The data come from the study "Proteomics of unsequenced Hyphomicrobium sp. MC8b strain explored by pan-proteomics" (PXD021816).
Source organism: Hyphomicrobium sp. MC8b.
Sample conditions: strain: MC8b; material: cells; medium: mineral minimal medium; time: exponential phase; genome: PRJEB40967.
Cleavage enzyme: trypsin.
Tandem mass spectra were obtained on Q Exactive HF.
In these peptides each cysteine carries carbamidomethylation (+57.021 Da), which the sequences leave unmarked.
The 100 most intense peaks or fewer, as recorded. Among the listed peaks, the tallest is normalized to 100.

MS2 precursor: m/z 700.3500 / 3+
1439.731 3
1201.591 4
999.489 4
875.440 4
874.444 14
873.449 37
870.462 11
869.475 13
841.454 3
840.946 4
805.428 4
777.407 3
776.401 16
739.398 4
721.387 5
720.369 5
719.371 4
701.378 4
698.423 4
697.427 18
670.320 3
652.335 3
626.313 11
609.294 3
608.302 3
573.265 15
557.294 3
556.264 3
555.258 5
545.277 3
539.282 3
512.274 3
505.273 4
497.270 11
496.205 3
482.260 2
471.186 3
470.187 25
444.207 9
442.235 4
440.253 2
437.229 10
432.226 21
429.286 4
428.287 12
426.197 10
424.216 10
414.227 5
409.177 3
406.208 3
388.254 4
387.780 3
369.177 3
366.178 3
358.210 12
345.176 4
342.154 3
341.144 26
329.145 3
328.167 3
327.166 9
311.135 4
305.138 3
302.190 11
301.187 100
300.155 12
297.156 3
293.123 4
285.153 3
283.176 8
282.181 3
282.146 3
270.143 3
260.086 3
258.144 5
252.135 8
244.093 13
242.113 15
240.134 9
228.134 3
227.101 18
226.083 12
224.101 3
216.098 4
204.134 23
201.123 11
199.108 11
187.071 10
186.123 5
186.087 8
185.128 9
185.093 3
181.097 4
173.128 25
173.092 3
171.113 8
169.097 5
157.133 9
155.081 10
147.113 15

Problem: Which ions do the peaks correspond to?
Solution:
147.113  y1
186.123  y2-H2O
204.134  y2
224.101  PGS-H2O internal
228.134  GLG internal
240.134  b3-H2O
242.113  PGS internal
258.144  b3
282.146  LGE-H2O internal
283.176  y3-H2O
297.156  b4-H2O
300.155  LGE internal
301.187  y3
302.190  y3 isotope
329.145  PGSS internal
341.144  PEN internal
345.176  GSSI internal
426.197  b5-H2O
432.226  y4
437.229  y9++
444.207  b5
470.187  PENE internal
471.186  PENE internal isotope
539.282  b6-H2O
557.294  b6
573.265  PGSSIM internal
626.313  b7-H2O
652.335  y19+++
719.371  y7
739.398  b8-H2O
776.401  y8
777.407  y8 isotope
873.449  y9

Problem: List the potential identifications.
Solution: SGLGELSLPENEPGSSIMPGK (99%)